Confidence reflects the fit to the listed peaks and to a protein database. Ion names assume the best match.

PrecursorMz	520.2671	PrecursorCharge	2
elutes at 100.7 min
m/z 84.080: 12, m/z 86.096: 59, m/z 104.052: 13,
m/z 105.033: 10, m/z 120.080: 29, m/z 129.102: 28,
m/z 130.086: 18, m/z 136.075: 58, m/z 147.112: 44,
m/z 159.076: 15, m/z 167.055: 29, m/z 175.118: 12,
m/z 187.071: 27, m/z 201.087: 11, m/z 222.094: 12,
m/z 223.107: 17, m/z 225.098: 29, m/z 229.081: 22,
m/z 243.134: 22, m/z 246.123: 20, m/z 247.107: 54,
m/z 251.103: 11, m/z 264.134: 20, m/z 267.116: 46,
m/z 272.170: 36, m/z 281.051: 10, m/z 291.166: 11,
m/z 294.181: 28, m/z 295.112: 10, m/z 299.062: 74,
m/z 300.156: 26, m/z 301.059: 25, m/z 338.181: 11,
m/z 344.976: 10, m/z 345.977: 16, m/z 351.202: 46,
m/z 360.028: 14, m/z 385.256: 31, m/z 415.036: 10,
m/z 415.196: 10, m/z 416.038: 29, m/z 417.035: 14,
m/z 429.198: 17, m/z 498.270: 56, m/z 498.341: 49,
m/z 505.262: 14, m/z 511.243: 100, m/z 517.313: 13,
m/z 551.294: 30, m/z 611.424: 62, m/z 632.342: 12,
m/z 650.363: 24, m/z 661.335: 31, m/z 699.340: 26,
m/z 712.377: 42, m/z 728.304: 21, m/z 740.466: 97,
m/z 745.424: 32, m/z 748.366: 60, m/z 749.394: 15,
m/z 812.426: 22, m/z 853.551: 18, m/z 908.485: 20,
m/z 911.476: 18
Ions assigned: y1 at 147.112 | y4 at 517.313 | y5 at 632.342 | y6 at 745.424 | y7 at 908.485 | b2 at 295.112 | y1-H2O at 129.102 | y1-NH3 at 130.086 | a2 at 267.116 | immonium K-NH3 at 84.080 | immonium L/I at 86.096 | immonium M at 104.052 | immonium Y at 136.075
Matches:
  MYLDWLAK - firm, 99%
PTMs: none
Theoretical neutral mass: 1038.5208 Da
Precursor mass error: -1.1 ppm
Cleavages seen: 5 of 7
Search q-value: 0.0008
Precursor neutral mass: 1038.520 Da
Order taken from the database: W5-A7

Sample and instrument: Sample details: organism: Saccharomyces cerevisiae. Digest: trypsin. Method used for fragmentation: HCD.